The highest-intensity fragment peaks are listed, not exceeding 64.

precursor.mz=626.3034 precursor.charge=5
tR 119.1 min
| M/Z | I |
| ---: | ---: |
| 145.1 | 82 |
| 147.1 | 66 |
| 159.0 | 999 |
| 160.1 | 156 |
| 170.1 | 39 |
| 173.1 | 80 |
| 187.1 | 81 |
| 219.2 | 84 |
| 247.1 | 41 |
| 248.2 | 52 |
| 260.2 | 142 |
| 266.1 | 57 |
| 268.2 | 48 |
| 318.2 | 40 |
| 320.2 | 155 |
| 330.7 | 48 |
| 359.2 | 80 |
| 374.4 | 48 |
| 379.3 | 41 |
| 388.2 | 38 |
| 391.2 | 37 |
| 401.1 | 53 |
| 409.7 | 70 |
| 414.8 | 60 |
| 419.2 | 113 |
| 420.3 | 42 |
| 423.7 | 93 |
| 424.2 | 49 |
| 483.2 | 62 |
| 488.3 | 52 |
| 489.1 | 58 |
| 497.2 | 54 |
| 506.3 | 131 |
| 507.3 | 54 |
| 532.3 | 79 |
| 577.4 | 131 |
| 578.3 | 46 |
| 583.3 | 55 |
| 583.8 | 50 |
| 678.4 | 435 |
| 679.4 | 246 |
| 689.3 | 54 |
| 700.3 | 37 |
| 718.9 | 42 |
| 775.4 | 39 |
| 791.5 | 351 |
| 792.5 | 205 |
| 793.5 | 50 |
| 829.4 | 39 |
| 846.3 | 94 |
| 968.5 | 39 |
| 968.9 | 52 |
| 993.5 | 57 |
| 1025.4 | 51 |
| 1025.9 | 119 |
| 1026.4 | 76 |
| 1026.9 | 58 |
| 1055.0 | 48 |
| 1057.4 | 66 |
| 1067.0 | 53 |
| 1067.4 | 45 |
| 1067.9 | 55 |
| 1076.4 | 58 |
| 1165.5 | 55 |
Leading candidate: HKDGSYSAFGDQNGEREGNTWLTAFVLK
Chance of being right: 99%
Calculated mass: 3126.4795 Da; Error: +0.3 ppm; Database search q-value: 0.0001; Stretches of unproven order: H1-K2, D3-S7, G10-D11, Q12-G18, T20-W21
Assignments: 147.1 [y1], 159.0 [imm W], 248.2 [b2-18], 260.2 [y2], 266.1 [b2], 359.2 [y3], 388.2 [b7^2], 423.7 [b8^2], 506.3 [y4], 577.4 [y5], 578.3 [y5 isotope], 583.3 [b11^2], 678.4 [y6], 679.4 [y6 isotope], 775.4 [b7], 791.5 [y7], 792.5 [y7 isotope], 829.4 [b8-17], 846.3 [b8], 968.5 [b18^2], 993.5 [b9], 1025.4 [b19^2], 1165.5 [b11]

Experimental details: Sample organism: Mus musculus. The digestion used trypsin. MS2 resolution: low (0.5 m/z tolerance).